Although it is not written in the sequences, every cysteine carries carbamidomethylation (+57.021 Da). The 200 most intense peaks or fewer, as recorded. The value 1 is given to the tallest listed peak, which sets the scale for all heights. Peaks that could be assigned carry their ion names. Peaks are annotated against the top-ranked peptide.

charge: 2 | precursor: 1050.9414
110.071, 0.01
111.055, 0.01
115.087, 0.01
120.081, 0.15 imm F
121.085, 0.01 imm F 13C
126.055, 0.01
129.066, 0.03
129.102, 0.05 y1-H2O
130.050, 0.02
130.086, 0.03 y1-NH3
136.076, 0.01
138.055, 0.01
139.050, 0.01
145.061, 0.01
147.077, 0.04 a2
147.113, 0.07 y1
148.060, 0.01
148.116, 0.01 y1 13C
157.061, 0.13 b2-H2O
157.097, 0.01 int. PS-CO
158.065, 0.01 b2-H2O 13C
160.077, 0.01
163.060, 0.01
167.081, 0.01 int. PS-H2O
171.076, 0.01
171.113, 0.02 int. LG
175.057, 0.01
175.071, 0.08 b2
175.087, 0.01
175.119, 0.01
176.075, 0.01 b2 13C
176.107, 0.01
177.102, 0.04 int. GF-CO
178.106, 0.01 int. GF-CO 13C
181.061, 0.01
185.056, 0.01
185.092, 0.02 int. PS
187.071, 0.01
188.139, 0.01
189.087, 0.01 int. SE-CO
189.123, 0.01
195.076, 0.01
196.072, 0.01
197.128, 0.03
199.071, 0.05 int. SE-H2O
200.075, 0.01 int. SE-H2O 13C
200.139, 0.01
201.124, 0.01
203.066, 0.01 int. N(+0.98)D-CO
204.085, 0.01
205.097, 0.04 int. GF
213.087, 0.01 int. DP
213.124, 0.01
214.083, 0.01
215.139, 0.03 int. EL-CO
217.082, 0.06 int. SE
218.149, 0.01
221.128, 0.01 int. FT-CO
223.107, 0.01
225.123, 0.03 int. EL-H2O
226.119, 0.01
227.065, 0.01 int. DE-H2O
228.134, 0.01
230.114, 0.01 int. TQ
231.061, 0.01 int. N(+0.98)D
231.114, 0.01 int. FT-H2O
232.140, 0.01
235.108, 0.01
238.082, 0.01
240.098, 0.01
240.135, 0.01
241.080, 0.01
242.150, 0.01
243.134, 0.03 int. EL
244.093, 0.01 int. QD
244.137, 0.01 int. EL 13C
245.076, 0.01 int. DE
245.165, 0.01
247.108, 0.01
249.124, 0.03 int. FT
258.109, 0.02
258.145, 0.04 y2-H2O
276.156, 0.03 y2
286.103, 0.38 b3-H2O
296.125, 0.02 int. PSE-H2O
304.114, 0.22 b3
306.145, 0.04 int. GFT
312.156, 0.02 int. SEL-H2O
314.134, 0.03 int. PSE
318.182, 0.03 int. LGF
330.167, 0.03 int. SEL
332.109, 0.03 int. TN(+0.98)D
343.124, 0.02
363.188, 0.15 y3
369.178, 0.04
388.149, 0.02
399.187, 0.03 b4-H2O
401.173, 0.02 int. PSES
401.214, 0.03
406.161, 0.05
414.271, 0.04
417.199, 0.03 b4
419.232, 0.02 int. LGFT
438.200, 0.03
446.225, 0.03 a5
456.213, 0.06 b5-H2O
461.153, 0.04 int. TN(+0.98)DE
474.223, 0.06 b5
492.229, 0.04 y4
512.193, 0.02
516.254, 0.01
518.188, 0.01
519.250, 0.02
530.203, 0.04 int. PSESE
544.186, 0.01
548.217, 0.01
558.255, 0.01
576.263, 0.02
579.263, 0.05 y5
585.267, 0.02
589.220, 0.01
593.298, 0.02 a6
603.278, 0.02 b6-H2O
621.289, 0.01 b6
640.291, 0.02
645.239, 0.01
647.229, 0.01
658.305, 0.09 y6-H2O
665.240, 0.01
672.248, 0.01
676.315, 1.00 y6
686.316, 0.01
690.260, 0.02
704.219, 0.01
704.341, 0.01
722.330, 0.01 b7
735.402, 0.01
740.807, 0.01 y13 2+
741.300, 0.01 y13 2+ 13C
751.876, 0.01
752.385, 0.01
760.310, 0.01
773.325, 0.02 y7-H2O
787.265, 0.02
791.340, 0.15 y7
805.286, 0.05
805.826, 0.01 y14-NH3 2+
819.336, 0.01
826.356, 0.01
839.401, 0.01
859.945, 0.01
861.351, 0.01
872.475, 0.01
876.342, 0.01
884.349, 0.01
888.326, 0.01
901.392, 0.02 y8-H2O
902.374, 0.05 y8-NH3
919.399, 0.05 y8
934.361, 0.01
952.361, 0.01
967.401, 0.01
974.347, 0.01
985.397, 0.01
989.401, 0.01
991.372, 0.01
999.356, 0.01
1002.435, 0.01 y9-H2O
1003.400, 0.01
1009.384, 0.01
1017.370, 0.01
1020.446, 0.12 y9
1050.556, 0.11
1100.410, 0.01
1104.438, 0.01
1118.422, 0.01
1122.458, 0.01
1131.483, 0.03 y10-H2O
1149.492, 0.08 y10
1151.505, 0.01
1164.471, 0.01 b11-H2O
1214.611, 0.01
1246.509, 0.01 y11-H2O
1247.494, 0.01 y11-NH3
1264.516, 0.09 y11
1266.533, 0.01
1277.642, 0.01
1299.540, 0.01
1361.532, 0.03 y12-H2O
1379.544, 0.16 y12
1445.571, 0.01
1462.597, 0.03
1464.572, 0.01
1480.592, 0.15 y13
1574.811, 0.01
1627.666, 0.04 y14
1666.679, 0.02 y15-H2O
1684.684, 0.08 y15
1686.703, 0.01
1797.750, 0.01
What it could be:
1. SSELGFTN(+0.98)DETQDPSESEK - high
PTMs: deamidation on N8 | Formula: C85H129N21O41 | Precursor error: +1.3 ppm | Matched intensity: 80% | Backbone bonds with an ion: 17 of 18 | Precursor neutral mass: 2099.868 Da | Order not shown by the fragments: none

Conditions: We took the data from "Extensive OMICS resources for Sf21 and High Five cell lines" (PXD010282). Organisms in this study: Spodoptera frugiperda and Trichoplusia ni. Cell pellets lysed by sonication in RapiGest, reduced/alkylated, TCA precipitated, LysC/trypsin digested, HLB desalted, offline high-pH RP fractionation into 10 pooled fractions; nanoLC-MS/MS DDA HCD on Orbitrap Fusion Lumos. Sample details: strain: Sf21; material: cells; extract: tryptic peptides, high pH reversed-phase prefractionated; method: MaxQuant Andromeda peak list, HCD FTMS. The digesting enzyme was trypsin. Multiply charged fragments may be listed at their singly charged m/z, since the data were charge-deconvoluted.